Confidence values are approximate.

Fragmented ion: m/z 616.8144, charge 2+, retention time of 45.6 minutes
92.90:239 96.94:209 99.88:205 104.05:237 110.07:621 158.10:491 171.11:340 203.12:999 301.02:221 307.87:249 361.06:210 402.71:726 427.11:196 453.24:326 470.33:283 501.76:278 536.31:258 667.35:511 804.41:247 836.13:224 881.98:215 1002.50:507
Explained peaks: y4 536.31, y5 667.35, y6 804.41, y6^2 402.71, y7^2 453.24, y8 1002.50, y8^2 501.76, a2 203.12, imm M 104.05, imm H 110.07
Possible identities: {"MVPTHMFLTR": "high"}
Mods: none
Calculated monoisotopic mass: 1231.6206 Da
Precursor mass error: -5.1 ppm
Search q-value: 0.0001
Taxon: Nitrospira moscoviensis
Neutral mass: 1231.614 Da

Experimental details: The biological material was derived from Nitrospira moscoviensis. Recorded for this sample: run type: fraction series; strain: M-1; genome: NZ_CP011801.1; material: cells; medium: NOB mineral salts medium with nitrite; setting: membrane bioreactor, steady state; extract: soluble protein fraction, high pH reversed-phase fractionated; fraction: high pH fraction 7. Protease used: trypsin. Which instrument? Q Exactive.